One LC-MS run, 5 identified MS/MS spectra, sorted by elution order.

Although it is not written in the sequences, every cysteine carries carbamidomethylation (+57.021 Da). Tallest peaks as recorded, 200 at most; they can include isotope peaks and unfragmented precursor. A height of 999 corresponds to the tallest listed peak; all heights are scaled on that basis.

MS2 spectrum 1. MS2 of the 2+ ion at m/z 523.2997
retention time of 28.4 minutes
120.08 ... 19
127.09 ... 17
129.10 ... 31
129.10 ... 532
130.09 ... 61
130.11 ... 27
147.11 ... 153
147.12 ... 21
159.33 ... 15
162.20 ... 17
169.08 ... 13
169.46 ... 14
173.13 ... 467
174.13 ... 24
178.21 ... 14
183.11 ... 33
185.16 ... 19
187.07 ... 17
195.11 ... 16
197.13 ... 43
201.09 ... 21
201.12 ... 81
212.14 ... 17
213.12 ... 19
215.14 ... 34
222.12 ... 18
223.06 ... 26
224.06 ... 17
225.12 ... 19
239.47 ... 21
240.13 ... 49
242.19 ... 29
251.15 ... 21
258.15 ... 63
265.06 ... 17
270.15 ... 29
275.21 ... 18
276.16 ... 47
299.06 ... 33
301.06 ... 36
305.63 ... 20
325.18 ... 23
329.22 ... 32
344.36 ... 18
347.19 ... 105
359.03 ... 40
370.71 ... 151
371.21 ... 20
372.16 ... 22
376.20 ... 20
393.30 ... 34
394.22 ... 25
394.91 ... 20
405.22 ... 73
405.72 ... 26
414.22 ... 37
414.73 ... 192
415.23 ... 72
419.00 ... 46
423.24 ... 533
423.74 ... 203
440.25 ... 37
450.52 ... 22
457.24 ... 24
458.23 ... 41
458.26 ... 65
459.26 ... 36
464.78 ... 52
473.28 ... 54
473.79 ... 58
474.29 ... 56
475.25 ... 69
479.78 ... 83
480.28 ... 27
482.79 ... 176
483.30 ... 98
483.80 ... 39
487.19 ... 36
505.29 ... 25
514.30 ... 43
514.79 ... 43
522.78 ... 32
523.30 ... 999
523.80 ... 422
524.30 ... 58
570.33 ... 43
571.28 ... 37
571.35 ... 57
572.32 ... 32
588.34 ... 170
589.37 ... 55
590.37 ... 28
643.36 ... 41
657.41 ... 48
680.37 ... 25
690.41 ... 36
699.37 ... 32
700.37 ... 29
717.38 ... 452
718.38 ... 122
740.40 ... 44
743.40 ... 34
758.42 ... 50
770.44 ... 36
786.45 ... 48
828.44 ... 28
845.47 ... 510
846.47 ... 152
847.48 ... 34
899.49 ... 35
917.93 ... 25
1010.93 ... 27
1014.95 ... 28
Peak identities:
* 147.11 = y1+ +K
* 276.16 = y2+ +E
* 347.19 = y3+ +A
* 475.25 = y4+ +Q
* 588.34 = y5+ +I
* 717.38 = y6+ +E
* 845.47 = y7+ +K
* 423.24 = y7++
* 479.78 = y8++ +L
* 201.12 = b2+ +SL
* 329.22 = b3+ +K
* 458.26 = b4+ +E
* 571.35 = b5+ +I
* 770.44 = b7+ +QA
* 899.49 = b8+ +E
* 129.10 = y1-H2O+
* 130.09 = y1-NH3+
* 258.15 = y2-H2O+
* 457.24 = y4-H2O+
* 458.23 = y4-NH3+
* 570.33 = y5-H2O+
* 699.37 = y6-H2O+
* 828.44 = y7-NH3+
* 414.73 = y7-NH3++
* 183.11 = b2-H2O+
* 440.25 = b4-H2O+
* 173.13 = a2+
* 514.30 = p-H2O++
* 514.79 = p-NH3++
* 523.30 = p++
* 201.09 = int AE
* 242.19 = int LK
* 130.11 = y1-H2O+ M+1
* 174.13 = a2+ M+1
* 415.23 = y7-NH3++ M+1
* 423.74 = y7++ M+1
* 459.26 = b4+ M+1
* 480.28 = y8++ M+1
* 523.80 = p++ M+1
* 524.30 = p++ M+2
* 700.37 = y6-H2O+ M+1
* 718.38 = y6+ M+1
* 846.47 = y7+ M+1
* 847.48 = y7+ M+2
Top hit: SLKEIQAEK
Est. probability: 99%
PTMs: none; Chemical formula: C45H80N12O16

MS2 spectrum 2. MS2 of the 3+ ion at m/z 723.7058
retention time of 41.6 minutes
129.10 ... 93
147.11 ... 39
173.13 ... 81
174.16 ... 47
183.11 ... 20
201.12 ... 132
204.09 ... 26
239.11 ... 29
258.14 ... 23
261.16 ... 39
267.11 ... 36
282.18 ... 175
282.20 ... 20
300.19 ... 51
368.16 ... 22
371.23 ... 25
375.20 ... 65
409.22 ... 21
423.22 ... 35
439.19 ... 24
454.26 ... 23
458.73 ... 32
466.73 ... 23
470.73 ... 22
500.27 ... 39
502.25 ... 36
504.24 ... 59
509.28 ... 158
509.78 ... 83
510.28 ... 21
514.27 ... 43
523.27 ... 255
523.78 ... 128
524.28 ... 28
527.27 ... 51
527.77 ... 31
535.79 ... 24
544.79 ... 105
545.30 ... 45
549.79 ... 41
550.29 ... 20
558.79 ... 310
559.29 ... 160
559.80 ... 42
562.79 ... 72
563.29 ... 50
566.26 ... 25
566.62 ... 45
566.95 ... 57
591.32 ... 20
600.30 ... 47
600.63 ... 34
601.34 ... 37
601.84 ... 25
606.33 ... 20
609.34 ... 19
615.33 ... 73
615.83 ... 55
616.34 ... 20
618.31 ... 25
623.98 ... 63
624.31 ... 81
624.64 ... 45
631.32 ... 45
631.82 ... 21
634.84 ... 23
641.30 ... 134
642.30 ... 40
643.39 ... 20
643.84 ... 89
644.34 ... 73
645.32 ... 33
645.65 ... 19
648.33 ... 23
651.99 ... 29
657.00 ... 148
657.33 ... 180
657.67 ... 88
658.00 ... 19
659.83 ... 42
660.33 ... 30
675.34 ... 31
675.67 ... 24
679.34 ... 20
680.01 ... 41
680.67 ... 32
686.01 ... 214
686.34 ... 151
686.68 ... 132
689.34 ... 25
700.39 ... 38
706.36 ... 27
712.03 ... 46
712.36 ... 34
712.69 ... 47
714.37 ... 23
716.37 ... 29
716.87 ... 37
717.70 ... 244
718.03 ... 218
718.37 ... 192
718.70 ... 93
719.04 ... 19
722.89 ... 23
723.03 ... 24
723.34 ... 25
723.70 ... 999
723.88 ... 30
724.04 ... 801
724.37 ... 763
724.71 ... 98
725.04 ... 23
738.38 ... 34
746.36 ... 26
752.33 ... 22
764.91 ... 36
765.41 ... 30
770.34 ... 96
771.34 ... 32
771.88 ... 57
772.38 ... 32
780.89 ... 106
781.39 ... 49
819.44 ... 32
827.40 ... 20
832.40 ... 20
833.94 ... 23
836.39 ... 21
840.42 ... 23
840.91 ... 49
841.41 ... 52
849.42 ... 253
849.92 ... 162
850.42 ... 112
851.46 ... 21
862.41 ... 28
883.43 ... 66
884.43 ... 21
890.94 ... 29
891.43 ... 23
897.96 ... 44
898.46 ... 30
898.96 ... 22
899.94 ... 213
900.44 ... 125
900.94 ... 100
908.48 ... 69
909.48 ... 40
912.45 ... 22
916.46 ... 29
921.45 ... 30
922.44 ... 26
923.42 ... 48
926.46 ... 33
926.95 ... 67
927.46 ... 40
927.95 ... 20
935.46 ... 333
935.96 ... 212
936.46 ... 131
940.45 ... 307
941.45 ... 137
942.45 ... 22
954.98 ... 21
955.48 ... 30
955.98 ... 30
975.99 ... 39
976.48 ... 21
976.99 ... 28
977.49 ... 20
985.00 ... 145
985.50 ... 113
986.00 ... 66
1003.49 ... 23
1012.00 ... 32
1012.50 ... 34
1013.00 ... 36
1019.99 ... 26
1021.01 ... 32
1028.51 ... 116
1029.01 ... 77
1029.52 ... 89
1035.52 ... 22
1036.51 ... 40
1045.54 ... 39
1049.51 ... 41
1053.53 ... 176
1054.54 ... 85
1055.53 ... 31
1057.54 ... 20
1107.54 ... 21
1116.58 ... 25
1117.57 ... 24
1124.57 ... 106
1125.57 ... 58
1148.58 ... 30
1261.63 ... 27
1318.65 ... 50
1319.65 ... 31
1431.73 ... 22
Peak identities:
* 147.11 = y1+ +K
* 261.16 = y2+ +N
* 375.20 = y3+ +N
* 504.24 = y4+ +E
* 641.30 = y5+ +H
* 770.34 = y6+ +E
* 883.43 = y7+ +L
* 940.45 = y8+ +G
* 470.73 = y8++
* 1053.53 = y9+ +L
* 527.27 = y9++
* 1124.57 = y10+ +A
* 562.79 = y10++
* 1261.63 = y11+ +H
* 631.32 = y11++
* 1318.65 = y12+ +G
* 659.83 = y12++
* 1431.73 = y13+ +L
* 716.37 = y13++
* 780.89 = y14++ +E
* 849.42 = y15++ +H
* 899.94 = y16++ +T
* 935.46 = y17++ +A
* 623.98 = y17+++
* 985.00 = y18++ +V
* 657.00 = y18+++
* 1028.51 = y19++ +S
* 686.01 = y19+++
* 201.12 = b2+ +LS
* 300.19 = b3+ +V
* 371.23 = b4+ +A
* 609.34 = b6+ +TH
* 738.38 = b7+ +E
* 851.46 = b8+ +L
* 908.48 = b9+ +G
* 1045.54 = b10+ +H
* 523.27 = b10++
* 1116.58 = b11+ +A
* 558.79 = b11++
* 615.33 = b12++ +L
* 643.84 = b13++ +G
* 700.39 = b14++ +L
* 764.91 = b15++ +E
* 897.96 = b17++ +HE
* 954.98 = b18++ +N
* 1012.00 = b19++ +N
* 129.10 = y1-H2O+
* 752.33 = y6-H2O+
* 922.44 = y8-H2O+
* 923.42 = y8-NH3+
* 1035.52 = y9-H2O+
* 1036.51 = y9-NH3+
* 1107.54 = y10-NH3+
* 771.88 = y14-H2O++
* 840.42 = y15-H2O++
* 840.91 = y15-NH3++
* 890.94 = y16-H2O++
* 926.46 = y17-H2O++
* 926.95 = y17-NH3++
* 975.99 = y18-H2O++
* 1019.99 = y19-NH3++
* 183.11 = b2-H2O+
* 282.18 = b3-H2O+
* 454.26 = b5-H2O+
* 591.32 = b6-H2O+
* 514.27 = b10-H2O++
* 549.79 = b11-H2O++
* 606.33 = b12-H2O++
* 634.84 = b13-H2O++
* 1003.49 = b19-NH3++
* 173.13 = a2+
* 717.70 = p-H2O+++
* 723.70 = p+++
* 239.11 = int TH
* 258.14 = int SVA
* 267.11 = int HE
* 368.16 = int THE
* 409.22 = int VATH
* 439.19 = int ATHE
* 523.78 = b10++ M+1
* 524.28 = b10++ M+2
* 527.77 = y9++ M+1
* 550.29 = b11-H2O++ M+1
* 559.29 = b11++ M+1
* 559.80 = b11++ M+2
* 563.29 = y10++ M+1
* 615.83 = b12++ M+1
* 616.34 = b12++ M+2
* 624.31 = y17+++ M+1
* 624.64 = y17+++ M+2
* 631.82 = y11++ M+1
* 642.30 = y5+ M+1
* 644.34 = b13++ M+1
* 657.33 = y18+++ M+1
* 657.67 = y18+++ M+2
* 658.00 = y18+++ M+3
* 660.33 = y12++ M+1
* 686.34 = y19+++ M+1
* 686.68 = y19+++ M+2
* 716.87 = y13++ M+1
* 718.03 = p-H2O+++ M+1
* 718.37 = p-H2O+++ M+2
* 718.70 = p-H2O+++ M+3
* 724.04 = p+++ M+1
* 724.37 = p+++ M+2
* 724.71 = p+++ M+3
* 765.41 = b15++ M+1
* 771.34 = y6+ M+1
* 772.38 = y14-H2O++ M+1
* 781.39 = y14++ M+1
* 841.41 = y15-NH3++ M+1
* 849.92 = y15++ M+1
* 850.42 = y15++ M+2
* 884.43 = y7+ M+1
* 891.43 = y16-H2O++ M+1
* 898.46 = b17++ M+1
* 898.96 = b17++ M+2
* 900.44 = y16++ M+1
* 900.94 = y16++ M+2
* 909.48 = b9+ M+1
* 927.46 = y17-NH3++ M+1
* 927.95 = y17-NH3++ M+2
* 935.96 = y17++ M+1
* 936.46 = y17++ M+2
* 941.45 = y8+ M+1
* 942.45 = y8+ M+2
* 955.48 = b18++ M+1
* 955.98 = b18++ M+2
* 976.48 = y18-H2O++ M+1
* 976.99 = y18-H2O++ M+2
* 977.49 = y18-H2O++ M+3
* 985.50 = y18++ M+1
* 986.00 = y18++ M+2
* 1012.50 = b19++ M+1
* 1013.00 = b19++ M+2
* 1029.01 = y19++ M+1
* 1029.52 = y19++ M+2
* 1054.54 = y9+ M+1
* 1055.53 = y9+ M+2
* 1117.57 = b11+ M+1
* 1125.57 = y10+ M+1
* 1319.65 = y12+ M+1
Top hit: LSVATHELGHALGLEHENNK
Est. probability: 99%
PTMs: none; Chemical formula: C93H149N29O31

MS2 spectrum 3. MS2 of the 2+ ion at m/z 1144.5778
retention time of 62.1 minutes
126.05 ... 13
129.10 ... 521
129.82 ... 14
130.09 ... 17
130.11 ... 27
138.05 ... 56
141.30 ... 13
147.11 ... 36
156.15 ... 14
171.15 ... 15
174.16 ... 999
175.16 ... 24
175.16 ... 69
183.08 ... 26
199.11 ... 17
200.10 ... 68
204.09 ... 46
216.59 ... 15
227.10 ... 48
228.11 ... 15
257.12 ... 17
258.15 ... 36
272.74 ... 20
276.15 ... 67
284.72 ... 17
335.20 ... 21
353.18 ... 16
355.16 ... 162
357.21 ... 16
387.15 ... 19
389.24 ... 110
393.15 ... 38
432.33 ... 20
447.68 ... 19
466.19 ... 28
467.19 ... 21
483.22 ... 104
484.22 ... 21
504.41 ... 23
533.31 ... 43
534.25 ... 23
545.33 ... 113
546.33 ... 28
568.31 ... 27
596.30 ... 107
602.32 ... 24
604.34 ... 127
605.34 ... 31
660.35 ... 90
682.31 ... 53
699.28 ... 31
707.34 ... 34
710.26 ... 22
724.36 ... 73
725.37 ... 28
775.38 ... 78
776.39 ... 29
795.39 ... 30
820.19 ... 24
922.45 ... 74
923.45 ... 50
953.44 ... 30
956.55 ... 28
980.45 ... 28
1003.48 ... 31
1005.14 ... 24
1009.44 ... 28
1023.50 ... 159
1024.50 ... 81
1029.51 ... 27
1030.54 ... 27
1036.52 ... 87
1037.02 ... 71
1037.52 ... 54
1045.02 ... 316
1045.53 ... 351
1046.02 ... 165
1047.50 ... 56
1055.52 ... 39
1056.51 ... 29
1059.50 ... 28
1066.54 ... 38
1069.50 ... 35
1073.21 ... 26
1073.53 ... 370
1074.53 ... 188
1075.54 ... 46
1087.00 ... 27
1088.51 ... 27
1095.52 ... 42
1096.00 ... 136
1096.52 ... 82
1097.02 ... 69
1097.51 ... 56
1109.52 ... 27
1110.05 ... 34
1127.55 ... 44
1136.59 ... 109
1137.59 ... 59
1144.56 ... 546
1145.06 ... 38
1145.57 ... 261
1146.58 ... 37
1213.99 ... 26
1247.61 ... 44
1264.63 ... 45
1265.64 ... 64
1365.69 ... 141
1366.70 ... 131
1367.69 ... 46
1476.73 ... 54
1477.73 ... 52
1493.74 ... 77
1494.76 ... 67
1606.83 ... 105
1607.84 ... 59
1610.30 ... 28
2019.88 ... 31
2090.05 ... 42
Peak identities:
* 147.11 = y1+ +K
* 276.15 = y2+ +E
* 389.24 = y3+ +I
* 545.33 = y5+ +GV
* 660.35 = y6+ +D
* 775.38 = y7+ +D
* 922.45 = y8+ +F
* 1023.50 = y9+ +T
* 1136.59 = y10+ +L
* 1264.63 = y11+ +Q
* 1365.69 = y12+ +T
* 1493.74 = y13+ +Q
* 1606.83 = y14+ +L
* 1045.02 = y18++
* 200.10 = b2+ +AQ
* 682.31 = b6+
* 795.39 = b7+ +L
* 1265.64 = b11+
* 129.10 = y1-H2O+
* 130.09 = y1-NH3+
* 258.15 = y2-H2O+
* 1247.61 = y11-NH3+
* 1476.73 = y13-NH3+
* 1036.52 = y18-NH3++
* 183.08 = b2-NH3+
* 1144.56 = p++
* 355.16 = int QPE
* 387.15 = int DDGV
* 483.22 = int QPEQ
* 596.30 = int PEQQL
* 724.36 = int PEQQLQ
* 130.11 = y1-H2O+ M+1
* 484.22 = int QPEQ M+1
* 546.33 = y5+ M+1
* 725.37 = int PEQQLQ M+1
* 776.39 = y7+ M+1
* 923.45 = y8+ M+1
* 1024.50 = y9+ M+1
* 1037.02 = y18-NH3++ M+1
* 1037.52 = y18-NH3++ M+2
* 1045.53 = y18++ M+1
* 1046.02 = y18++ M+2
* 1137.59 = y10+ M+1
* 1145.06 = p++ M+1
* 1366.70 = y12+ M+1
* 1367.69 = y12+ M+2
* 1477.73 = y13-NH3+ M+1
* 1494.76 = y13+ M+1
* 1607.84 = y14+ M+1
Top hit: AQPEQQLQTQLTFDDGVIEK
Est. probability: 99%
PTMs: none; Chemical formula: C99H158N26O36

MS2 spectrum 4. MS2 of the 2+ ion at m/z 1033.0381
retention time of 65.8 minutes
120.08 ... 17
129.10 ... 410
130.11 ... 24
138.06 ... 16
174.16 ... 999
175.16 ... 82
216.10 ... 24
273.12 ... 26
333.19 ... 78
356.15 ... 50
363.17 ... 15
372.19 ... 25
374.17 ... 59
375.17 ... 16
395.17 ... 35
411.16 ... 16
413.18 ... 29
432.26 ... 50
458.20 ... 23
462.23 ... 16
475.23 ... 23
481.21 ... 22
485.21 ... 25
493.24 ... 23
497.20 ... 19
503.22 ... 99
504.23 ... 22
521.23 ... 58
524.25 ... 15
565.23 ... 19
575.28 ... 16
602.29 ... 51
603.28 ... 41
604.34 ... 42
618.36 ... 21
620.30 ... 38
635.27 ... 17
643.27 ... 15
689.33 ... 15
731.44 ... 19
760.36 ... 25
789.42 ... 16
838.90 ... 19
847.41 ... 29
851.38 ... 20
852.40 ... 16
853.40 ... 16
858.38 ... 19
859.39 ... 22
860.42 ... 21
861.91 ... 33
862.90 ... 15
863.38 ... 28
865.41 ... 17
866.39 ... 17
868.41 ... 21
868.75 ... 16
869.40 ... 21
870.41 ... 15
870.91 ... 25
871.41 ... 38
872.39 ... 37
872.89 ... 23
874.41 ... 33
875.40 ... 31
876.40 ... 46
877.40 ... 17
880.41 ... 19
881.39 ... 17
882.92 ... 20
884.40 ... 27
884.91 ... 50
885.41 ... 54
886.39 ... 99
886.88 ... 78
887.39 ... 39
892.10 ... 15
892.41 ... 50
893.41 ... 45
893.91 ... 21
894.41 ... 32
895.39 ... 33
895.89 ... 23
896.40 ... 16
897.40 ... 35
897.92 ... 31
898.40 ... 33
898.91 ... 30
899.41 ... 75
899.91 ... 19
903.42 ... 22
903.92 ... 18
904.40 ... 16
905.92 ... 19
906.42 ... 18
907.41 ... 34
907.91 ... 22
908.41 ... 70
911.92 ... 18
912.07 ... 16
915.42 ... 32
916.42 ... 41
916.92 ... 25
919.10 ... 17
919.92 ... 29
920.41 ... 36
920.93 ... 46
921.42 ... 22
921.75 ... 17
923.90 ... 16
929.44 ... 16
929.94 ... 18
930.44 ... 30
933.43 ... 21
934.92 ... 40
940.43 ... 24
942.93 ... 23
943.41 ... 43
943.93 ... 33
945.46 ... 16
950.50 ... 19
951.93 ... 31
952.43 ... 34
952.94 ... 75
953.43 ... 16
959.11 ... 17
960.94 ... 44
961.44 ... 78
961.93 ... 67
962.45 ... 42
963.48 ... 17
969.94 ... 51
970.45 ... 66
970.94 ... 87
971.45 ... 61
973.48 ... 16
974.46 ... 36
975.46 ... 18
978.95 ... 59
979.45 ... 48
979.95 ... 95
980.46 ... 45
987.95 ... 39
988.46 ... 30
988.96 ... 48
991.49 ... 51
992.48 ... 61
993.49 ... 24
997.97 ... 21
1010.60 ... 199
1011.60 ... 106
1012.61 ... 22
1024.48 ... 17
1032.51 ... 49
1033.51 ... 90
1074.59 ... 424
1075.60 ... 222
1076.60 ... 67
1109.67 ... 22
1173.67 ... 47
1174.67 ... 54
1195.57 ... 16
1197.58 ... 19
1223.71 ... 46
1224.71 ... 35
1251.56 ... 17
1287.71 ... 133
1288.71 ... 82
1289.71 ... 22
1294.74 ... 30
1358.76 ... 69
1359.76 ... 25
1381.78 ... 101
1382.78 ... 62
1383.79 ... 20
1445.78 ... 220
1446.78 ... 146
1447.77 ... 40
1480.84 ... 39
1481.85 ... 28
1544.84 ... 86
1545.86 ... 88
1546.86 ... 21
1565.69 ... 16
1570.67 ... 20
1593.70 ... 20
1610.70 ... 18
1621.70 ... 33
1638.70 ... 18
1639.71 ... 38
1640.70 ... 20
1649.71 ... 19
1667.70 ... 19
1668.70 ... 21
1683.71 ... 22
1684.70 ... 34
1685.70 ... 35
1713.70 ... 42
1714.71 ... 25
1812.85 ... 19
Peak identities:
* 333.19 = y3+ +GTR
* 432.26 = y4+ +V
* 618.36 = y6+ +SV
* 731.44 = y7+ +L
* 1074.59 = y10+ +PVM[+15.9949]
* 1173.67 = y11+ +V
* 1287.71 = y12+ +N
* 1445.78 = y14+ +SA
* 1544.84 = y15+ +V
* 273.12 = b3+ +SAN
* 374.17 = b4+ +T
* 521.23 = b5+ +F
* 620.30 = b6+ +V
* 892.41 = b9+ +SAN
* 991.49 = b10+ +V
* 1010.60 = y10-CH4SO+
* 1109.67 = y11-CH4SO+
* 1223.71 = y12-CH4SO+
* 1294.74 = y13-CH4SO+
* 1381.78 = y14-CH4SO+
* 1480.84 = y15-CH4SO+
* 356.15 = b4-H2O+
* 503.22 = b5-H2O+
* 602.29 = b6-H2O+
* 603.28 = b6-NH3+
* 689.33 = b7-H2O+
* 760.36 = b8-H2O+
* 874.41 = b9-H2O+
* 973.48 = b10-H2O+
* 974.46 = b10-NH3+
* 493.24 = a5+
* 963.48 = a10+
* 363.17 = int NTF
* 372.19 = int VSAN
* 462.23 = int NTFV
* 120.08 = immonium F
* 375.17 = b4+ M+1
* 504.23 = b5-H2O+ M+1
* 893.41 = b9+ M+1
* 894.41 = b9+ M+2
* 975.46 = b10-NH3+ M+1
* 992.48 = b10+ M+1
* 993.49 = b10+ M+2
* 1011.60 = y10-CH4SO+ M+1
* 1012.61 = y10-CH4SO+ M+2
* 1075.60 = y10+ M+1
* 1076.60 = y10+ M+2
* 1174.67 = y11+ M+1
* 1224.71 = y12-CH4SO+ M+1
* 1288.71 = y12+ M+1
* 1289.71 = y12+ M+2
* 1382.78 = y14-CH4SO+ M+1
* 1383.79 = y14-CH4SO+ M+2
* 1446.78 = y14+ M+1
* 1447.77 = y14+ M+2
* 1481.85 = y15-CH4SO+ M+1
* 1545.86 = y15+ M+1
* 1546.86 = y15+ M+2
Top hit: SANTFVSANVPVM[+15.9949]LSVVGTR
Est. probability: 99%
PTMs: oxidation on M13; Chemical formula: C89H149N25O29S

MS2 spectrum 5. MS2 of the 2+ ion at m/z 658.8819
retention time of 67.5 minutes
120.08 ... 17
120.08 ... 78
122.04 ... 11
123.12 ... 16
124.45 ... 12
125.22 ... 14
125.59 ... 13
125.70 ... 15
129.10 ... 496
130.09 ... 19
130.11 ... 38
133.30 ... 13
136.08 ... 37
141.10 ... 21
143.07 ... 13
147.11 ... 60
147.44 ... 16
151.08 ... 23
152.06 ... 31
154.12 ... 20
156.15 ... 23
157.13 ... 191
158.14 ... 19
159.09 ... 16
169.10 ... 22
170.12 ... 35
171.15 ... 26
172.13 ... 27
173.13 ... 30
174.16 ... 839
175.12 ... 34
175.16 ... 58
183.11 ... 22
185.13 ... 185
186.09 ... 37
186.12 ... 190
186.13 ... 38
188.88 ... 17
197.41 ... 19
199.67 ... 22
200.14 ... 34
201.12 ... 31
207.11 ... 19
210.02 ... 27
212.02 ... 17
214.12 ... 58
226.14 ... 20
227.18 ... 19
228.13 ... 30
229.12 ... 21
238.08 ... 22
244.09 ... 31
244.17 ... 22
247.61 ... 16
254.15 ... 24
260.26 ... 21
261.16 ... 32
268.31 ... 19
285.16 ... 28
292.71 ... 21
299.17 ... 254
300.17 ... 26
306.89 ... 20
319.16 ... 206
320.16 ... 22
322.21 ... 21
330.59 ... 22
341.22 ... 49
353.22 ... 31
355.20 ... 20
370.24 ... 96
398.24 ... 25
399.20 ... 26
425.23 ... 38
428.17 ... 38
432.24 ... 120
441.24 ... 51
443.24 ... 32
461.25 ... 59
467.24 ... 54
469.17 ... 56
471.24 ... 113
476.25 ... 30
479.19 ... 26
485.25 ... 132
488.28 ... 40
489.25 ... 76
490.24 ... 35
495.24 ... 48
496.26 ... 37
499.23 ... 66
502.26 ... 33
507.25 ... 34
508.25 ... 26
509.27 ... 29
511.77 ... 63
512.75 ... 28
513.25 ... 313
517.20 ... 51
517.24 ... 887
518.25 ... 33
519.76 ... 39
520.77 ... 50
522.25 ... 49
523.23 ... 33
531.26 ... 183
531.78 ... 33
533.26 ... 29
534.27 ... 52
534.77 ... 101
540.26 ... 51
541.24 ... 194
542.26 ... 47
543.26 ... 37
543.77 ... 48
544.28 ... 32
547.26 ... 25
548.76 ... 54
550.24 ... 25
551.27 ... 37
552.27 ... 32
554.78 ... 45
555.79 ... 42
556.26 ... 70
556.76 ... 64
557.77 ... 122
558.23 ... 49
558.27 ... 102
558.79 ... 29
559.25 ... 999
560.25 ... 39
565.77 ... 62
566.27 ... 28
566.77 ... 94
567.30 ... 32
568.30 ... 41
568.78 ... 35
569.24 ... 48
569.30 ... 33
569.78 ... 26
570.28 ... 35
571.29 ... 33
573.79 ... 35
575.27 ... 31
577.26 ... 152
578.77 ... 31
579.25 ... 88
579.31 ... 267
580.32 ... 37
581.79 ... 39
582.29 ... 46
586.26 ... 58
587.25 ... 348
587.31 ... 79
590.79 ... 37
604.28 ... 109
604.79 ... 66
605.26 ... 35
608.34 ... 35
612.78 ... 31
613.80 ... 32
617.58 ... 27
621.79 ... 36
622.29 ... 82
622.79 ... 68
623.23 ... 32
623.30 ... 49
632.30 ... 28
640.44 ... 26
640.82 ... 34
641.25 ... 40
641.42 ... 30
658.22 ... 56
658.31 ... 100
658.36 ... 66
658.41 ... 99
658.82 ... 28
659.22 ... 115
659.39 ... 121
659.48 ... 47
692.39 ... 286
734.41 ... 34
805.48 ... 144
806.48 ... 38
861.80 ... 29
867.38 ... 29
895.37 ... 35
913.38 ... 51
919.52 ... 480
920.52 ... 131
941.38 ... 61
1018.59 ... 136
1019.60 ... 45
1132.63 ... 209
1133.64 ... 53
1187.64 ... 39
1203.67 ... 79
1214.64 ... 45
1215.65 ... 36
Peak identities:
* 147.11 = y1+ +K
* 319.16 = y3+ +GD
* 432.24 = y4+ +I
* 579.31 = y5+ +F
* 692.39 = y6+ +I
* 805.48 = y7+ +L
* 919.52 = y8+ +N
* 1018.59 = y9+ +V
* 1132.63 = y10+ +N
* 1203.67 = y11+ +A
* 185.13 = b2+ +LA
* 299.17 = b3+ +N
* 398.24 = b4+ +V
* 129.10 = y1-H2O+
* 130.09 = y1-NH3+
* 608.34 = b6-NH3+
* 157.13 = a2+
* 370.24 = a4+
* 285.16 = int ANV
* 341.22 = int NLI
* 399.20 = int ANVN
* 441.24 = int NVNL
* 488.28 = int NLIF
* 120.08 = immonium F
* 130.11 = y1-H2O+ M+1
* 158.14 = a2+ M+1
* 186.13 = b2+ M+1
* 300.17 = b3+ M+1
* 320.16 = y3+ M+1
* 580.32 = y5+ M+1
* 806.48 = y7+ M+1
* 920.52 = y8+ M+1
* 1019.60 = y9+ M+1
* 1133.64 = y10+ M+1
Top hit: LANVNLIFIGDK
Est. probability: 99%
PTMs: none; Chemical formula: C61H101N15O17

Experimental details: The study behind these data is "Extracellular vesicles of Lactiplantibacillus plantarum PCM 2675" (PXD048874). Peptides were generated by digestion with trypsin. Source instrument: Q Exactive HF.